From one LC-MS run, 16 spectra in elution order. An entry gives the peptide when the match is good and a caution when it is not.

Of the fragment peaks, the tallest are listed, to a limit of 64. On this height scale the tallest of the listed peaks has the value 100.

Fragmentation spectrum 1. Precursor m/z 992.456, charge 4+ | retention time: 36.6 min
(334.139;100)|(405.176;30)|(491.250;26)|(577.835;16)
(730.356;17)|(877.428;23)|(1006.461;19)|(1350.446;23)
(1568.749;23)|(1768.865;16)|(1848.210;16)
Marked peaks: [(491.250, "y5"), (877.428, "y8 +KEE"), (1006.461, "y9 +E"), (1568.749, "y14"), (1768.865, "y16 +TV"), (334.139, "b3 +DFA"), (405.176, "b4 +A")]
Possible sequences:
1. DFAAVDPTHNHASAHPEDVEGTVSFTVQEKEEGEASK isolated at M+1: 0.30
2. DFAAVDPTHN[+0.9840]HASAHPEDVEGTVSFTVQEKEEGEASK: 0.30
3. anything else: 0.40
The extra dalton could be deamidation or an isotope peak.

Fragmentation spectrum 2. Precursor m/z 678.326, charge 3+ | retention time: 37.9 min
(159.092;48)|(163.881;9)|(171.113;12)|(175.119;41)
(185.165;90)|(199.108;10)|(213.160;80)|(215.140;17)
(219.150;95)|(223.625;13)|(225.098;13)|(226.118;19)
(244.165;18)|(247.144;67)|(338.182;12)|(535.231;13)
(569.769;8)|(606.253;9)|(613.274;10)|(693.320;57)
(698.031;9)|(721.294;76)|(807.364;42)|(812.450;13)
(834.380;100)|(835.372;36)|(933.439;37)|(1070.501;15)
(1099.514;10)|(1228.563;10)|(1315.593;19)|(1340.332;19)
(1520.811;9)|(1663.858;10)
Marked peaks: [(175.119, "y1 +R"), (535.231, "y4 +AC[+57.0215]E"), (721.294, "y6 +GE"), (834.380, "y7 +L"), (933.439, "y8 +V"), (1070.501, "y9 +H"), (1228.563, "y11 +SA"), (1315.593, "y12 +S"), (247.144, "b2 +FV"), (1099.514, "b9"), (219.150, "a2"), (171.113, "internal LG"), (185.165, "internal VL-CO"), (213.160, "internal VL"), (225.098, "internal HS"), (159.092, "immonium W")]
Possible sequences:
1. FVFWHSSAHVLGEAC[+57.0215]ER isolated at M+1: 0.99

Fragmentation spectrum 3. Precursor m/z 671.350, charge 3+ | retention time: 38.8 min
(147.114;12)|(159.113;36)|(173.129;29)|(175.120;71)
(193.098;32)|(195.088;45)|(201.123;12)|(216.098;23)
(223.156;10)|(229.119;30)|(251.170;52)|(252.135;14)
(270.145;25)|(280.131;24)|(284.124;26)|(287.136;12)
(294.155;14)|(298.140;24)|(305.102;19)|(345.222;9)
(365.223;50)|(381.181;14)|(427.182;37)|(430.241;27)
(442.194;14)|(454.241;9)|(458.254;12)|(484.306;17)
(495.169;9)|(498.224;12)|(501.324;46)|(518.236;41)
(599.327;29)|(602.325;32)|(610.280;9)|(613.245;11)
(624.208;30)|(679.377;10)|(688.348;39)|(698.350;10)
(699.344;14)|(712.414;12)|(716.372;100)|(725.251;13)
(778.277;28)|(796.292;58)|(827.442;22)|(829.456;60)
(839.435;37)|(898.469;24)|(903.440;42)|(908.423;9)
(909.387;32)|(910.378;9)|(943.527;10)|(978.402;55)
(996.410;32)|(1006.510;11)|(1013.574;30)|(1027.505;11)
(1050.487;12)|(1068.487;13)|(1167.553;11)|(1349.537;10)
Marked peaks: [(175.120, "y1 +R"), (430.241, "y4 +TGP"), (602.325, "y6 +TA"), (716.372, "y7 +N"), (829.456, "y8 +L"), (1013.574, "y10 +AL"), (284.124, "b3 +GPE"), (442.194, "b5 +GT"), (610.280, "b7 +PA"), (1068.487, "b12"), (698.350, "y7-H2O"), (699.344, "y7-NH3"), (908.423, "b10-H2O"), (909.387, "b10-NH3"), (1050.487, "b12-H2O"), (252.135, "internal TPA-H2O"), (270.145, "internal TPA"), (287.136, "internal QSA")]
Possible sequences:
1. GPEGTPATQSAALLNTATGPR isolated at M+2: 0.99

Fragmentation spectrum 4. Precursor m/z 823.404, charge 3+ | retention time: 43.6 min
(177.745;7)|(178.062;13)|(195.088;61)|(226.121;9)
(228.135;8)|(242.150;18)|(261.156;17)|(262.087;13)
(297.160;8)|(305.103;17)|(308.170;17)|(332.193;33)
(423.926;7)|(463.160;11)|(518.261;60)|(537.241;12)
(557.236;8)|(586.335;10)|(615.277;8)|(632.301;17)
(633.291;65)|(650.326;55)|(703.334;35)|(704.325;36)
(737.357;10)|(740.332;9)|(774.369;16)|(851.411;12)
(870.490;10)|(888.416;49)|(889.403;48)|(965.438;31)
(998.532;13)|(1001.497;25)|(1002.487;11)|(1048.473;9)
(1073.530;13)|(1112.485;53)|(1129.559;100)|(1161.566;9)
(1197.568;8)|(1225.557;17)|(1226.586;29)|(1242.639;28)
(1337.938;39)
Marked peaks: [(261.156, "y2 +NK"), (332.193, "y3 +A"), (518.261, "y5 +GE"), (632.301, "y6 +N"), (703.334, "y7 +A"), (774.369, "y8 +A"), (888.416, "y9 +N"), (1001.497, "y10 +I"), (1129.559, "y12 +GA"), (1242.639, "y13 +I"), (195.088, "b2 +GH"), (308.170, "b3 +L"), (537.241, "b5 +DN"), (650.326, "b6 +I"), (737.357, "b7 +S"), (851.411, "b8 +N"), (965.438, "b9 +N"), (1112.485, "b10 +M[+15.9949]"), (1225.557, "b11 +L"), (615.277, "y6-NH3"), (633.291, "b6-NH3"), (1048.473, "b10-CH4SO"), (1161.566, "b11-CH4SO"), (1197.568, "a11"), (228.135, "internal NI"), (242.150, "internal IGA"), (262.087, "internal NM[+15.9949]"), (463.160, "internal SNNM[+15.9949]")]
Possible sequences:
1. GHLDNISNNM[+15.9949]LIGAINAANGEANK isolated at M+1: 0.90

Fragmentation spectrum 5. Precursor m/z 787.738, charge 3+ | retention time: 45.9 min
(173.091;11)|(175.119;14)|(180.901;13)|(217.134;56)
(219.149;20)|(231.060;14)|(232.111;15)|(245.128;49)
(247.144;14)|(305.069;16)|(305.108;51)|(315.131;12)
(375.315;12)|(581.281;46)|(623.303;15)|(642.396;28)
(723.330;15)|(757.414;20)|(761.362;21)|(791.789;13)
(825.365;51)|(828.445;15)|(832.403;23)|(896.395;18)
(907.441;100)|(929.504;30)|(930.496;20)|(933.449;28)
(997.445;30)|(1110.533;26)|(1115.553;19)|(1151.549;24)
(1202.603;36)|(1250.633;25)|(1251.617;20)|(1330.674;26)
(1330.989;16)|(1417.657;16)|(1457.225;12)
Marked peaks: [(623.303, "y5"), (825.365, "y7 +SD"), (896.395, "y8 +A"), (997.445, "y9 +T"), (1110.533, "y10 +L"), (581.281, "b5"), (907.441, "b8 +PTQ"), (1151.549, "b10 +PF"), (1250.633, "b11 +V"), (832.403, "y8-CH4SO"), (933.449, "y9-CH4SO"), (761.362, "b7-H2O")]
Possible sequences:
1. AIC[+57.0215]VHPTQPFVLTASDDM[+15.9949]TIK isolated at M+1: 0.90

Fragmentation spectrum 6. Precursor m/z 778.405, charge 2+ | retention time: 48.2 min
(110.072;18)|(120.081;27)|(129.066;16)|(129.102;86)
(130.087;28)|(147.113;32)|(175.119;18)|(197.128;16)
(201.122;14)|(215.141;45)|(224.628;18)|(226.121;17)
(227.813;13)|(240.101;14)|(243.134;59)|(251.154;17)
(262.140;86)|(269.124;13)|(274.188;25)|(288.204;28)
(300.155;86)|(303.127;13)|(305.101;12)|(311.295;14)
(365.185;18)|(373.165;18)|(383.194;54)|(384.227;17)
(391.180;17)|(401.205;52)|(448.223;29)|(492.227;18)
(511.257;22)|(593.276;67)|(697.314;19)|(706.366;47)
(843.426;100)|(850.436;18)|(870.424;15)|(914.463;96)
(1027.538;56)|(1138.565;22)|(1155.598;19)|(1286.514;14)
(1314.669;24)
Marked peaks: [(147.113, "y1 +K"), (262.140, "y2 +D"), (391.180, "y3 +E"), (492.227, "y4 +T"), (593.276, "y5 +T"), (706.366, "y6 +L"), (843.426, "y7 +H"), (914.463, "y8 +A"), (1027.538, "y9 +L"), (1155.598, "y10 +Q"), (243.134, "b2 +[+27.9949]-TL"), (300.155, "b3 +G"), (401.205, "b4 +T"), (850.436, "b8"), (129.102, "y1-H2O"), (130.087, "y1-NH3"), (373.165, "y3-H2O"), (1138.565, "y10-NH3"), (383.194, "b4-H2O"), (511.257, "b5-H2O"), (215.141, "a2"), (110.072, "immonium H")]
Possible sequences:
1. [+27.9949]-TLGTQLAHLTTEDK: 0.90

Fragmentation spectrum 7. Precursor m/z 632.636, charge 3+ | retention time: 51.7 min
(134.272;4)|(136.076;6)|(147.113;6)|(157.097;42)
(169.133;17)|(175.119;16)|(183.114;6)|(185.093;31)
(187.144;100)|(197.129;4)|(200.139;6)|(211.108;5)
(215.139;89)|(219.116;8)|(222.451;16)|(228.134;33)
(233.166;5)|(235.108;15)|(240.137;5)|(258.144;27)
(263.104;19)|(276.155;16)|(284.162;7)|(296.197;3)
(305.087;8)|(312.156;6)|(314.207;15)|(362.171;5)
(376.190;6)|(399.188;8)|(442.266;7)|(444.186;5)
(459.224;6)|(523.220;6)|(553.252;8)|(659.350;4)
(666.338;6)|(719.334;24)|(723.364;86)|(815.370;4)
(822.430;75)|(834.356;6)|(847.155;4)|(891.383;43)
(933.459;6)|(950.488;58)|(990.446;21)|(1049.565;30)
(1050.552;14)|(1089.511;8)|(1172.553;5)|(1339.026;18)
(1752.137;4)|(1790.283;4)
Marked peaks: [(147.113, "y1 +K"), (276.155, "y2 +E"), (719.334, "y6"), (834.356, "y7 +D"), (891.383, "y8 +G"), (990.446, "y9 +V"), (1089.511, "y10 +V"), (185.093, "b2 +SP"), (284.162, "b3 +V"), (399.188, "b4 +D"), (659.350, "b6 +FL"), (258.144, "y2-H2O"), (1172.553, "y11-CH4SO"), (157.097, "a2"), (312.156, "internal PVD"), (362.171, "internal VDF"), (376.190, "internal DFL"), (444.186, "internal DGRD"), (459.224, "internal PVDF"), (523.220, "internal DFLM[+15.9949]")]
Possible sequences:
1. SPVDFLM[+15.9949]VVGDGRDDEK isolated at M+1: 0.99

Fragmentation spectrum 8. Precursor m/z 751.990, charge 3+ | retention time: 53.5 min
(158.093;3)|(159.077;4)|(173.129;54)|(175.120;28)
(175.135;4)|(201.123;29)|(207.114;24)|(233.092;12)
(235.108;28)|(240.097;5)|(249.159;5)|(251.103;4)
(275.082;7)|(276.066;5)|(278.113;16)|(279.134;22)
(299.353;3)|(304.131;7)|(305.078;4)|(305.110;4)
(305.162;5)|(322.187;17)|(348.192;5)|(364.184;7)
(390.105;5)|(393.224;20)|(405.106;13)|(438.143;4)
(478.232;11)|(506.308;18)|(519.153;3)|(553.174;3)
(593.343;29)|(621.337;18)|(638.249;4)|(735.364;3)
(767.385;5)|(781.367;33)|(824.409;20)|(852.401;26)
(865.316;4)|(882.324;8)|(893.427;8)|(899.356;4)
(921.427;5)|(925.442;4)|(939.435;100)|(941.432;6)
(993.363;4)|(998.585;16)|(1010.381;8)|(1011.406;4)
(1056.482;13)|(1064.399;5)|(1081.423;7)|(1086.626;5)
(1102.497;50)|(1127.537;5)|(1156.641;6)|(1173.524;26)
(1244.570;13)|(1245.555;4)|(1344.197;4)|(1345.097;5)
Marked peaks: [(175.120, "y1 +R"), (322.187, "y2 +F"), (393.224, "y3 +A"), (506.308, "y4 +L"), (621.337, "y5 +S[+27.9949]"), (781.367, "y6 +C[+57.0215]"), (852.401, "y7 +A"), (939.435, "y8 +S"), (1102.497, "y9 +Y"), (1173.524, "y10 +A"), (1244.570, "y11 +A"), (201.123, "b2 +SL"), (364.184, "b3 +Y"), (478.232, "b4 +N"), (882.324, "b7 +C[+57.0215]DE"), (1010.381, "b8 +Q"), (1081.423, "b9 +A"), (158.093, "y1-NH3"), (305.162, "y2-NH3"), (921.427, "y8-H2O"), (993.363, "b8-NH3"), (1064.399, "b9-NH3"), (173.129, "a2"), (159.077, "internal SA"), (207.114, "internal AY-CO"), (233.092, "internal YS-H2O"), (235.108, "internal AY"), (251.103, "internal YS"), (275.082, "internal NC[+57.0215]"), (276.066, "internal C[+57.0215]D"), (278.113, "internal YN"), (390.105, "internal NC[+57.0215]D"), (405.106, "internal C[+57.0215]DE"), (438.143, "internal YNC[+57.0215]"), (519.153, "internal NC[+57.0215]DE"), (553.174, "internal YNC[+57.0215]D")]
Possible sequences:
1. SLYNC[+57.0215]DEQAAYSAC[+57.0215]S[+27.9949]LAFR: 0.90

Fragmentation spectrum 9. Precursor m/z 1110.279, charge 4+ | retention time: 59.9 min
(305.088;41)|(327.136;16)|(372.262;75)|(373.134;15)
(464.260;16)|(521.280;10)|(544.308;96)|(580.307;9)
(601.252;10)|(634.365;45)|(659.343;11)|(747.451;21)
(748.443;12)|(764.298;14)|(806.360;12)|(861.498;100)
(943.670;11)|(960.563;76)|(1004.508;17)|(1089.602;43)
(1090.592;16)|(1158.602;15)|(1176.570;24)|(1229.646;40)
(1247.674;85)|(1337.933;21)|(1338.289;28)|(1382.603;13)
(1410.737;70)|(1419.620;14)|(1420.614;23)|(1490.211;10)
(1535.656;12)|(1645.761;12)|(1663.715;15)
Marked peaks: [(372.262, "y3 +KPK"), (544.308, "y5 +GD"), (659.343, "y6 +D"), (806.360, "y7 +M[+15.9949]"), (1004.508, "y9 +VV"), (1176.570, "y11 +GD"), (1420.614, "y13 +EN[+0.9840]"), (1535.656, "y14 +D"), (1382.603, "y24²⁺"), (464.260, "b4"), (521.280, "b5 +G"), (634.365, "b6 +I"), (747.451, "b7 +L"), (861.498, "b8 +N"), (960.563, "b9 +V"), (1089.602, "b10 +E"), (1247.674, "b12 +SA"), (1410.737, "b13 +Y"), (1645.761, "y15-H2O"), (580.307, "b11-NH3²⁺"), (1229.646, "b12-H2O"), (327.136, "internal YY"), (373.134, "internal EDQ")]
Possible sequences:
1. VNIHGILNVESAYYVEDQEVEEEIKDEN[+0.9840]GDVVM[+15.9949]DGDKPK isolated at M+2: 0.90

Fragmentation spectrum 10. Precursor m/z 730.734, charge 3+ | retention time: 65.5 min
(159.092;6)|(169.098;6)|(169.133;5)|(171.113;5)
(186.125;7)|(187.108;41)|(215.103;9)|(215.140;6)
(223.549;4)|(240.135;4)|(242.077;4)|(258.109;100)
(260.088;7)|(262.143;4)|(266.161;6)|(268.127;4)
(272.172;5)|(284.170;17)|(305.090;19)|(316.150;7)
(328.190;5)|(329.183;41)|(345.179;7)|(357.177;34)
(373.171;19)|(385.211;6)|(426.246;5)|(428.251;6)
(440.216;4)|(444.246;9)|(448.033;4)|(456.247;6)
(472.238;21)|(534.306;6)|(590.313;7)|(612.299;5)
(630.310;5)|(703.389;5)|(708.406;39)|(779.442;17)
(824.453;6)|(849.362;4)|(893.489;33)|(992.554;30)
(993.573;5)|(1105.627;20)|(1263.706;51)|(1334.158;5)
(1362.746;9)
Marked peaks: [(284.170, "y2 +HK"), (708.406, "y6"), (779.442, "y7 +A"), (893.489, "y8 +N"), (992.554, "y9 +V"), (1263.706, "y12 +GTL"), (258.109, "b3 +AAD"), (357.177, "b4 +V"), (456.247, "b5 +V"), (266.161, "y2-H2O"), (329.183, "a4"), (428.251, "a5"), (169.098, "internal AP"), (187.108, "internal DV-CO"), (215.103, "internal DV"), (215.140, "internal TL"), (242.077, "internal GSD-H2O"), (260.088, "internal GSD"), (316.150, "internal SDL"), (373.171, "internal GSDL"), (385.211, "internal ADVV")]
Possible sequences:
1. AADVVGSDLVGTLVNAPLS[+27.9949]VHK: 0.35
2. anything else: 0.65

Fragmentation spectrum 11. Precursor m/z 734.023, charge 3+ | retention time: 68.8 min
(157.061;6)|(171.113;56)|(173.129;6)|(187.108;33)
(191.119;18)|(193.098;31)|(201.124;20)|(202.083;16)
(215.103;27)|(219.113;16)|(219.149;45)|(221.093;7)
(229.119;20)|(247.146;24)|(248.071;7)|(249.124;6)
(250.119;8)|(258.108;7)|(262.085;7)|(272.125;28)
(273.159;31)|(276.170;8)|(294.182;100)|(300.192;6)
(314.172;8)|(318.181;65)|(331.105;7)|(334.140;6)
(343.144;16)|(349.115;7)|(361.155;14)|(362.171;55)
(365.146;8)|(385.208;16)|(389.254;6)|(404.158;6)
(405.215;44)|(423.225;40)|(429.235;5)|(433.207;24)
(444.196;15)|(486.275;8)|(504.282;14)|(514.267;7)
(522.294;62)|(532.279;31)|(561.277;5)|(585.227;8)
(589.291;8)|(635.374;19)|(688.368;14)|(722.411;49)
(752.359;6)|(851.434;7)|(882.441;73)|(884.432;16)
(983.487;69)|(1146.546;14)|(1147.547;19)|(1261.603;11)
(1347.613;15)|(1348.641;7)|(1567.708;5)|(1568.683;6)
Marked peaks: [(294.182, "y2 +FK"), (423.225, "y3 +E"), (522.294, "y4 +V"), (635.374, "y5 +I"), (722.411, "y6 +S"), (882.441, "y7 +C[+57.0215]"), (983.487, "y8 +T"), (1146.546, "y9 +Y"), (1347.613, "y11 +SN"), (1567.708, "y13 +GY"), (171.113, "b2 +VA"), (318.181, "b3 +F"), (532.279, "b5 +VD"), (688.368, "b7 +VG"), (851.434, "b8 +Y"), (276.170, "y2-H2O"), (405.215, "y3-H2O"), (504.282, "y4-H2O"), (433.207, "y7-NH3²⁺"), (514.267, "b5-H2O"), (173.129, "internal SI-CO"), (187.108, "internal VD-CO"), (191.119, "internal AF-CO"), (193.098, "internal GY-CO"), (201.124, "internal SI"), (202.083, "internal SN"), (215.103, "internal VD"), (219.113, "internal AF"), (219.149, "internal FV-CO"), (221.093, "internal GY"), (229.119, "internal VE"), (247.146, "internal FV"), (248.071, "internal C[+57.0215]S"), (262.085, "internal TC[+57.0215]"), (272.125, "internal DVG"), (300.192, "internal SIV"), (314.172, "internal VDV"), (331.105, "internal TC[+57.0215]S-H2O"), (343.144, "internal C[+57.0215]SI-H2O"), (349.115, "internal TC[+57.0215]S"), (361.155, "internal C[+57.0215]SI"), (362.171, "internal FVD"), (365.146, "internal YSN"), (429.235, "internal SIVE"), (1147.547, "y9 13C")]
Possible sequences:
1. VAFVDVGYSNYTC[+57.0215]SIVEFK isolated at M+2: 0.98

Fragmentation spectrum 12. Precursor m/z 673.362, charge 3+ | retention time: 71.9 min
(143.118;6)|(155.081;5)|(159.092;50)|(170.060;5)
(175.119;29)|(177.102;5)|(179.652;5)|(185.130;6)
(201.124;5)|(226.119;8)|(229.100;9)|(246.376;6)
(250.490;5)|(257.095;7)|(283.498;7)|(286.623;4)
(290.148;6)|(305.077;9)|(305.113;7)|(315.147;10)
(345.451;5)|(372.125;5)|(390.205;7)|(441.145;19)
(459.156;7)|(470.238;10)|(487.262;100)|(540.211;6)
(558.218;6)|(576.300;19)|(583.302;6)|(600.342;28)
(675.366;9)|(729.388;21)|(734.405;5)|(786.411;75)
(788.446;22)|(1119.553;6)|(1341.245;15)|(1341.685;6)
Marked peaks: [(175.119, "y1 +R"), (390.205, "y3 +QS"), (487.262, "y4 +P"), (600.342, "y5 +I"), (729.388, "y6 +E"), (786.411, "y7 +G"), (185.130, "b2 +AL"), (470.238, "y4-NH3"), (201.124, "internal SL"), (226.119, "internal PQ"), (315.147, "internal WQ"), (159.092, "immonium W")]
Possible sequences:
1. ALWQTSLGFGGLGEIPQSR isolated at M+1: 0.90

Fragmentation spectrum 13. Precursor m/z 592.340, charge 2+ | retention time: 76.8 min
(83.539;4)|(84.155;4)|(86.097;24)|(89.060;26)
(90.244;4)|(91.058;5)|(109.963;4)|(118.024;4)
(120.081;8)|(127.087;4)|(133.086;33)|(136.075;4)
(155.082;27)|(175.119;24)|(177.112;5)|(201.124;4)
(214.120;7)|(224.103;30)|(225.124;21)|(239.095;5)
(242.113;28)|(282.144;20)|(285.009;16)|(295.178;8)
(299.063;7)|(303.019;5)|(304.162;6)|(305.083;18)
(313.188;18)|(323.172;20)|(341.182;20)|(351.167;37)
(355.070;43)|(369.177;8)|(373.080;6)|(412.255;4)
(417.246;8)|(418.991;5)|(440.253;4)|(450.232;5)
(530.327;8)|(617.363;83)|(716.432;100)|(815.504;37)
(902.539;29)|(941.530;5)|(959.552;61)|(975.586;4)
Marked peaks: [(175.119, "y1 +R"), (304.162, "y2 +E"), (417.246, "y3 +I"), (530.327, "y4 +L"), (617.363, "y5 +S"), (716.432, "y6 +V"), (815.504, "y7 +V"), (902.539, "y8 +S"), (959.552, "y9 +G"), (225.124, "b2 +[+27.9949]-VP"), (282.144, "b3 +G"), (369.177, "b4 +S"), (351.167, "b4-H2O"), (450.232, "b5-H2O"), (341.182, "a4"), (127.087, "internal PG-CO"), (155.082, "internal PG"), (201.124, "internal SL"), (224.103, "internal PGS-H2O"), (242.113, "internal PGS"), (440.253, "internal PGSVV"), (86.097, "immonium L/I")]
Possible sequences:
1. [+27.9949]-VPGSVVSLIER: 0.85
2. anything else: 0.15

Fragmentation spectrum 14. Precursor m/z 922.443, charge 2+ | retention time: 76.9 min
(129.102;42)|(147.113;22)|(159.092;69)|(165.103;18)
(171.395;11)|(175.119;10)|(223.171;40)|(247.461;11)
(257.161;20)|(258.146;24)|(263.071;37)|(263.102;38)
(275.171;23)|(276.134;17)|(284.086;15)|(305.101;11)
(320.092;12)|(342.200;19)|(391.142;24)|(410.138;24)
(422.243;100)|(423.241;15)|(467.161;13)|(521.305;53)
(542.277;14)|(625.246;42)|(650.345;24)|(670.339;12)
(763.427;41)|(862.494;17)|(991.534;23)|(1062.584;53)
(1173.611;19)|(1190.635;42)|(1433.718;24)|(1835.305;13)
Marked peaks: [(147.113, "y1 +K"), (275.171, "y2 +Q"), (422.243, "y3 +F"), (521.305, "y4 +V"), (650.345, "y5 +E"), (763.427, "y6 +L"), (862.494, "y7 +V"), (991.534, "y8 +E"), (1062.584, "y9 +A"), (1190.635, "y10 +Q"), (1433.718, "y12 +GW"), (263.102, "b2 +FD"), (410.138, "b3 +M[+15.9949]"), (467.161, "b4 +G"), (129.102, "y1-H2O"), (257.161, "y2-H2O"), (258.146, "y2-NH3"), (423.241, "y7-NH3²⁺"), (1173.611, "y10-NH3"), (263.071, "internal DM[+15.9949]"), (276.134, "internal FQ"), (320.092, "internal DM[+15.9949]G"), (342.200, "internal EVL"), (391.142, "internal M[+15.9949]GW"), (159.092, "immonium W")]
Possible sequences:
1. FDM[+15.9949]GWQAEVLEVFQK isolated at M+1: 0.99

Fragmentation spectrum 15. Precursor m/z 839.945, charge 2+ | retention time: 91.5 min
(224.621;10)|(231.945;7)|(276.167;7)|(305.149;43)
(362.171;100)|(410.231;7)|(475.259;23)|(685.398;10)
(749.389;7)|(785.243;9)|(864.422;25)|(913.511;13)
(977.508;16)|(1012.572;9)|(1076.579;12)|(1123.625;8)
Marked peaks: [(276.167, "y2 +TR"), (749.389, "y6"), (864.422, "y7 +D"), (977.508, "y8 +L"), (1076.579, "y9 +V"), (305.149, "b2 +[+27.9949]-YL"), (362.171, "b3 +G"), (475.259, "b4 +L"), (685.398, "y6-CH4SO"), (913.511, "y8-CH4SO"), (1012.572, "y9-CH4SO")]
Possible sequences:
1. [+27.9949]-YLGLQVLDNVIM[+15.9949]TR: 0.90

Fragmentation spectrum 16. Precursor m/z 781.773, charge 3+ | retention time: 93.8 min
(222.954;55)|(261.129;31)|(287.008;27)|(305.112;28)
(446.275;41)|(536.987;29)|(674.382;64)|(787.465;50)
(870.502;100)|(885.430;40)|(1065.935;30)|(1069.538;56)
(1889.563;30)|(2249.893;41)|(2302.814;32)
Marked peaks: [(446.275, "y4"), (674.382, "y6 +VE"), (787.465, "y7 +I"), (885.430, "b8"), (870.502, "y8-CH4SO")]
Possible sequences:
1. KVDANLDEIALLIM[+15.9949]IVEATVR isolated at M+1: 0.90

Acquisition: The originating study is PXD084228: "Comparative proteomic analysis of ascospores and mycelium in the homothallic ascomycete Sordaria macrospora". Taxon: Sordaria macrospora. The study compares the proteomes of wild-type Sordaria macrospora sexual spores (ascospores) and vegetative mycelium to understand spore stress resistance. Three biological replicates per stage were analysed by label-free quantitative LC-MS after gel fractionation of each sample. Sample details: genotype: wild type; medium: SWG medium. Digestion enzyme: trypsin. The measurements used Q Exactive HF as the mass spectrometer and HCD for fragmentation.